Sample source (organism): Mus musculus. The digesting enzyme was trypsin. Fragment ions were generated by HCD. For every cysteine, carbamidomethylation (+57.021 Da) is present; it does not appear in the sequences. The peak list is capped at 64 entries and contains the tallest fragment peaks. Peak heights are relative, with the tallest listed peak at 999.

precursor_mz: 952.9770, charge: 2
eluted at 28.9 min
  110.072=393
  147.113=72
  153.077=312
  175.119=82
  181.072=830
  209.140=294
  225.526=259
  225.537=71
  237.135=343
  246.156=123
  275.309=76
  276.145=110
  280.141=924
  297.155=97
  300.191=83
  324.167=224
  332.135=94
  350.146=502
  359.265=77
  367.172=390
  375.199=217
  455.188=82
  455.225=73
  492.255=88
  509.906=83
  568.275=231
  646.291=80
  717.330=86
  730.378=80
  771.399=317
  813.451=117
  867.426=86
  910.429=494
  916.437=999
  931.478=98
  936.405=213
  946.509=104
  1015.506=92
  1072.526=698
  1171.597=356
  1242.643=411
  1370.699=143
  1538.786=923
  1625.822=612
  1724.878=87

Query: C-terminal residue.
Arginine, i.e. R.

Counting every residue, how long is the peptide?
Its length is 19 residues.

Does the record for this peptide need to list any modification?
Yes, list carbamylation on the N-terminus.

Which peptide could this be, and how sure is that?
(carb)-HVSPAGAAVGVPLSEDEAR, 0.90

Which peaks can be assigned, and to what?
175.12 y1; 246.16 y2; 375.20 y3; 916.44 y8; 1015.51 y9; 1072.53 y10; 1171.60 y11; 1242.64 y12; 1370.70 y14; 1538.79 y16; 1625.82 y17; 1724.88 y18; 181.07 b1; 280.14 b2; 367.17 b3; 153.08 a1; 297.16 int(PAGA); 110.07 immonium H

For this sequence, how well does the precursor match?
Against the calculated m/z of 952.9767, the error is +0.3 ppm.